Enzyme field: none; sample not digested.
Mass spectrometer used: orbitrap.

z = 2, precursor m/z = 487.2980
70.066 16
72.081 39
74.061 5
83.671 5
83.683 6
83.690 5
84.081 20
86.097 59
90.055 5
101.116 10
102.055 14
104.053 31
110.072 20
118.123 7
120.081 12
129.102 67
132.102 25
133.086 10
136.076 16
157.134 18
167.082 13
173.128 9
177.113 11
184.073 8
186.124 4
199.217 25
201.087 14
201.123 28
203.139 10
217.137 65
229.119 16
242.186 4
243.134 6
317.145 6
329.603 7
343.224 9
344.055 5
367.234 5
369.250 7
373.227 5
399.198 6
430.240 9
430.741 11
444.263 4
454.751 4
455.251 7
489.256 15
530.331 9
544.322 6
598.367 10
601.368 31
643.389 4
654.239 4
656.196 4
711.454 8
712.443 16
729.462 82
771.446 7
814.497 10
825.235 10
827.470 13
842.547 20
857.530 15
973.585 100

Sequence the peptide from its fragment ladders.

Precursor m/z 487.2980 at 2+ works out to 972.581 Da neutral mass.

y ladder from the C-terminus, baseline water + proton = 19.018:
y1 132.102: +113.084 = L/I
y2 203.139: +71.037 = A
y ion 530.331: +327.192 = an open gap
y ion 601.368: +71.037 = A
y ion 729.462: +128.094 = K
y ion 842.547: +113.085 = L/I
MH+ exceeds the last y ion by 131.04, corresponding to M

b series, reading in from the N-terminus, initial value a proton (1.007):
b ion 373.227: +372.220 = an open gap
b ion 444.263: +71.036 = A

Partial sequence: MLKA<327.192>AL. Mass does not tell L from I, so L stands for either.

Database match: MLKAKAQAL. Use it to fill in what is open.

- KAQ: calculated 327.191, observed 327.192
Total: 972.579 Da calculated, 972.581 Da from the precursor.

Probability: 99%
Assignments:
- 84.081: immonium K-NH3
- 86.097: immonium L/I
- 104.053: immonium M
- 132.102: y1
- 203.139: y2
- 217.137: a2
- 373.227: b3
- 444.263: b4
- 530.331: y5
- 601.368: y6
- 729.462: y7
- 842.547: y8
- 973.585: precursor